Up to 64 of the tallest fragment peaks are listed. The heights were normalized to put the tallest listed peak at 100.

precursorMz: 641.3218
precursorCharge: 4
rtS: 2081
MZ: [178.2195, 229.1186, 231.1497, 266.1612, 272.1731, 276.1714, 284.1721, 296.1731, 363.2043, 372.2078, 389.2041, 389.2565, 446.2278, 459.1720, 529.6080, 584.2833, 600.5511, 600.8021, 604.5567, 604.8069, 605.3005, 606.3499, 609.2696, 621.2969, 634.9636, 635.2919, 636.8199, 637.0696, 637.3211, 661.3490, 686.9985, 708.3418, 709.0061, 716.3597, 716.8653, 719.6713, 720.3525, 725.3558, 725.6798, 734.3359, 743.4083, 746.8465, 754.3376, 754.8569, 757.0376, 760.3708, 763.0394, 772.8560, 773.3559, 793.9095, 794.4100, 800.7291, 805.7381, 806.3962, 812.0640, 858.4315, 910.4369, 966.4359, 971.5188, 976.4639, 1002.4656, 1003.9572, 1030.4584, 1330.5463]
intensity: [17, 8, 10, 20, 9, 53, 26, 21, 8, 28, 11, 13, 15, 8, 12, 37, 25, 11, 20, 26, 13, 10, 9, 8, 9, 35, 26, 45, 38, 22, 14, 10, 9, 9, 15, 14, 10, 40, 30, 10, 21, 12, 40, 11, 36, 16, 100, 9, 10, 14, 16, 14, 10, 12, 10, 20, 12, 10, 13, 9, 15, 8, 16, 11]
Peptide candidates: {"FKLDDDLEHQGGHVLDHGHKHK": "firm, 99%"}
PTMs: none
Precursor mass error: +2.2 ppm
Share of listed intensity explained: 54%
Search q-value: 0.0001
From protein: Cystatin kininogen-type domain-containing protein (KNG1, G7MK69)
Residues: 477-498
Protein's organism: Macaca mulatta
Peak assignments: {"229.1186": "int. LD", "266.1612": "y2-18", "276.1714": "b2", "284.1721": "y2", "372.2078": "y6(2+)", "389.2565": "b3", "459.1720": "int. LDDD", "529.6080": "y14(3+)", "604.5567": "y21(4+)", "604.8069": "y21(4+) 13C", "606.3499": "y5", "621.2969": "b10(2+)", "636.8199": "p-18(4+)", "637.0696": "p-17(4+)", "637.3211": "p-17(4+) 13C", "661.3490": "y12(2+)", "686.9985": "y18(3+)", "716.8653": "y13-17(2+)", "734.3359": "b6", "743.4083": "y6", "746.8465": "b13(2+)", "760.3708": "b20(3+)", "763.0394": "y20(3+)", "793.9095": "y14(2+)", "794.4100": "y14(2+) 13C", "805.7381": "y21(3+)", "858.4315": "y7", "910.4369": "b16(2+)", "971.5188": "y8", "976.4639": "b8"}

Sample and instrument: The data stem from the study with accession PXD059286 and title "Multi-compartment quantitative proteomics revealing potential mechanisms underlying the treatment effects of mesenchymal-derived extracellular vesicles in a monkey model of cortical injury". The sample is from Macaca mulatta. The enzyme used for digestion was trypsin. The spectra come from Orbitrap Fusion Lumos, and fragmentation was by HCD.